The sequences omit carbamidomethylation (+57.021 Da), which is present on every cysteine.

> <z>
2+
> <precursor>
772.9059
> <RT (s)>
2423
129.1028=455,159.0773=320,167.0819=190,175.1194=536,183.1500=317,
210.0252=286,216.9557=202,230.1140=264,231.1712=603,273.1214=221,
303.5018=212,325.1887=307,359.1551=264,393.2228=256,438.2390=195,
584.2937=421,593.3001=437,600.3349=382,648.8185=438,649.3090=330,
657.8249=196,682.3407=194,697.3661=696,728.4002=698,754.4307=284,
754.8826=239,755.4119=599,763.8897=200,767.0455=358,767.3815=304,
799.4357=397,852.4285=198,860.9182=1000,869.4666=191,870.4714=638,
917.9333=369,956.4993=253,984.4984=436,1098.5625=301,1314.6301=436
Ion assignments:
231.17	y2
159.08	b2
230.11	b3
359.16	b4
600.33	b6
728.40	b7
799.44	b8
870.47	b9
984.50	b11
1098.56	b12
593.30	b13++
1314.63	b14
657.82	b14++
584.29	b13-H2O++
648.82	b14-H2O++
649.31	b14-NH3++
763.89	prec-H2O++
Top candidate: SAAEKIQAAGGNSEVI
Conf.: secure, 99%
Precursor error: +8.4 ppm; Explained intensity: 46%; Source protein: Large ribosomal subunit protein uL15 (rplO, A0ABT6T9G5); Position in protein: 132-147; Observed mass: 1543.797 Da; Stretches of unproven order: S1-A2, K5-I6, V15-I16

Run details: The sample was taken from Cohnella sp. Experimental condition: strain: 56 VKM B-36720; genome: JAZDQE000000000; material: culture supernatant (secretome); extract: in-gel tryptic digest. The proteins were cleaved with trypsin. Fragment spectra were generated by HCD and measured on Q Exactive HF.